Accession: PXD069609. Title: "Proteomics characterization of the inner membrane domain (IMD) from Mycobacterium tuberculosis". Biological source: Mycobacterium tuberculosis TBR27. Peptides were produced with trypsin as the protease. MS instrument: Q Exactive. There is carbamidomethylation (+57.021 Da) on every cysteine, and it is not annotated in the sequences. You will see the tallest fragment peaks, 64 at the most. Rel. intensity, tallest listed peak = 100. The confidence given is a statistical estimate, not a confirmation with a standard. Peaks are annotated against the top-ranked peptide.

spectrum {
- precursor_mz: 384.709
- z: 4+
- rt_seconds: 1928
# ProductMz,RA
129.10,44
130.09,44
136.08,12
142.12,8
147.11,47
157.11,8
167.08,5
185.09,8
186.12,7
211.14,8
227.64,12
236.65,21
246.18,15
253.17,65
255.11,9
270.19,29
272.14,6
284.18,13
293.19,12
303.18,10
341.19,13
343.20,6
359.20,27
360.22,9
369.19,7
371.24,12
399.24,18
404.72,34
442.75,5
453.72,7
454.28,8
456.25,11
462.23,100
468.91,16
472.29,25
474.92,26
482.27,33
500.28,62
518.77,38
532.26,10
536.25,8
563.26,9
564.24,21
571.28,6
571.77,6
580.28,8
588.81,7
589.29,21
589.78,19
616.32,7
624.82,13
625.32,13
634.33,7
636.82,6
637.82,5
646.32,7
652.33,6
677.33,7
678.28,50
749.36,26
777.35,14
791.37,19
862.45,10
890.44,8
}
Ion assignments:
y1 +K	147.11
y2 +V	246.18
y3 +N	360.22
y5 +YE	652.33
y6^2 +R	404.72
y7^2 +D	462.23
y8^2 +L	518.77
y11^3 +RET	474.92
b2 +LR	270.19
b3 +E	399.24
b4 +T	500.28
b7^2 +LDR	442.75
b9^2 +YE	588.81
y1-H2O	129.10
y1-NH3	130.09
y3-NH3	343.20
y7-NH3^2	453.72
b2-NH3	253.17
b4-H2O	482.27
b10-H2O^2	636.82
a3	371.24
a4	472.29
internal DR	272.14
internal RYEN	563.26
internal DRYE	564.24
imm. Y	136.08
Candidate: LRETLDRYENVK
Chance of being right: 99%
Close rivals: none
Formula: C66H110N20O22 | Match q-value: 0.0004 | Observed mass: 1534.807 Da | Residues whose order the peaks leave open: Y8-E9